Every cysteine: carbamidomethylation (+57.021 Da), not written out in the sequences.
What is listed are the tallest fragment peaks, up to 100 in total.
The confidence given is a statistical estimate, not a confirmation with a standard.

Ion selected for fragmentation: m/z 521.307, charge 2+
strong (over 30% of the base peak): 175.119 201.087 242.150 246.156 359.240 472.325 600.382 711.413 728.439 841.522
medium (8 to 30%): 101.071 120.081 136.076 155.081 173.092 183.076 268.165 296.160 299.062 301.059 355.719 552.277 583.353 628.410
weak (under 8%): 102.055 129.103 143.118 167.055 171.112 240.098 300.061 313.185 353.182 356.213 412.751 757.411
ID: EALQQLIAR
Conf.: very high, 99%
PTMs: none | Elemental formula: C45H80N14O14 | Calculated mass: 1040.5978 Da | Matched intensity: 79% | Bond coverage: 7 of 8 | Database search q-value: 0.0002 | Protein's organism: Toxoplasma gondii | Observed mass: 1040.599 Da | Stretches of unproven order: E1-A2
Matched peaks:
y1 175.119
y2 246.156
y3 359.240
y4 472.325
y5 600.382
y6 728.439
y7 841.522
b2 201.087
y5-NH3 583.353
y6-NH3 711.413
y6-NH3++ 356.213
y7-NH3++ 412.751
b2-H2O 183.076
b3-H2O 296.160
b5-H2O 552.277
a1 102.055
a2 173.092
int LQ 242.150
int ALQ 313.185
imm. Q 101.071

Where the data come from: Species sampled: Toxoplasma gondii RH. Sample details: strain: RH Δku80 TATi; material: tachyzoites; treatment: biotin; dose: 150 µM; time: 24 h; medium: ED1 medium in human foreskin fibroblasts; extract: streptavidin pulldown. Cleaved with trypsin. Instrument = Q Exactive.